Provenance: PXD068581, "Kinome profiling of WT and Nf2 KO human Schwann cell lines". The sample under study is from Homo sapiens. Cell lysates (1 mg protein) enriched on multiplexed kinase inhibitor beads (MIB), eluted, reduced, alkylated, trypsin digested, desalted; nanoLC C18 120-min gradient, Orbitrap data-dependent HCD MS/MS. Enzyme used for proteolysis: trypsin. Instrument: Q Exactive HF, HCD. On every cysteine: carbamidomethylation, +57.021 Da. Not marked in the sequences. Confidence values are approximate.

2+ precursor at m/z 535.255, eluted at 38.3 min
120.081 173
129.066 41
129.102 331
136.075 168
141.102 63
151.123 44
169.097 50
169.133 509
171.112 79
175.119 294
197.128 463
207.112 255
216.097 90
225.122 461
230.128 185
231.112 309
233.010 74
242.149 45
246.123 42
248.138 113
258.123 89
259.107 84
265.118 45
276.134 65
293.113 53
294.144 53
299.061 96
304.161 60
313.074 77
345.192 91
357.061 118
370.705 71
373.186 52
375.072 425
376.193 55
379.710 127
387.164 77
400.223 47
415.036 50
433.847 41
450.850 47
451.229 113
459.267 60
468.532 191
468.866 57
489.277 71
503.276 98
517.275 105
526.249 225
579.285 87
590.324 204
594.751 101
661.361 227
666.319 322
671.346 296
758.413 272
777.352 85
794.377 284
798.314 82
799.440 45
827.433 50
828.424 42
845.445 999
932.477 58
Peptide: QFQSQFER
P(correct): 99%
Modified residues: none
Monoisotopic mass: 1068.4989 Da
Explained intensity: 22%
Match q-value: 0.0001
Observed mass: 1068.495 Da
Order taken from the database: Q1-F2
Marked peaks: 175.12 [y1] | 304.16 [y2] | 451.23 [y3] | 579.29 [y4] | 666.32 [y5] | 794.38 [y6] | 276.13 [b2] | 777.35 [y6-17] | 258.12 [b2-18] | 259.11 [b2-17] | 387.16 [b3-17] | 248.14 [a2] | 376.19 [a3] | 526.25 [prec-18^2] | 120.08 [immonium F]